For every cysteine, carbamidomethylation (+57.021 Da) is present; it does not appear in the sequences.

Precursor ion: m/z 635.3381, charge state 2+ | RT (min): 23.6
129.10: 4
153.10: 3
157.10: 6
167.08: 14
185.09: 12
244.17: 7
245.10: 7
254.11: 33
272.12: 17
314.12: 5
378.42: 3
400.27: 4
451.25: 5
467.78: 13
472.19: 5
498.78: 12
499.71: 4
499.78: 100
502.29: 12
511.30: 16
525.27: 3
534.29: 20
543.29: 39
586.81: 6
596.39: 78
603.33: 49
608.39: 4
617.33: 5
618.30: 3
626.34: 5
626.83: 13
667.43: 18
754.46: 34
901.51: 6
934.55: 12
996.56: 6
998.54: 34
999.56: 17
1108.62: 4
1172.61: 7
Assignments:
129.10,y1-H2O
157.10,a2
167.08,b2-H2O
185.09,b2
244.17,y2
245.10,int. PM[Oxidation]
254.11,b3-H2O
272.12,b3
400.27,y3
451.25,y8++
467.78,y9-CH4SO++
499.78,y9++
511.30,y10-CH4SO++
534.29,y10-H2O++
543.29,y10++
586.81,y11++
596.39,y5
603.33,precursor-CH4SO++
626.83,precursor-NH3++
667.43,y6
754.46,y7
901.51,y8
934.55,y9-CH4SO
998.54,y9
1108.62,y11-CH4SO
1172.61,y11
Potential peptides:
#1 PSSPM[Oxidation]SAPVRPK	0.99
Chemical formula: C54H92N16O17S
Mass error: +5.5 ppm
Explained intensity: 86%
Backbone bonds with an ion: 9 of 11
Observed mass: 1268.662 Da
Residues whose order the peaks leave open: P8-V9, P11-K12

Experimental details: Sampled organism(s): Homo sapiens. enzyme=trypsin. MS2 fragmentation method: HCD.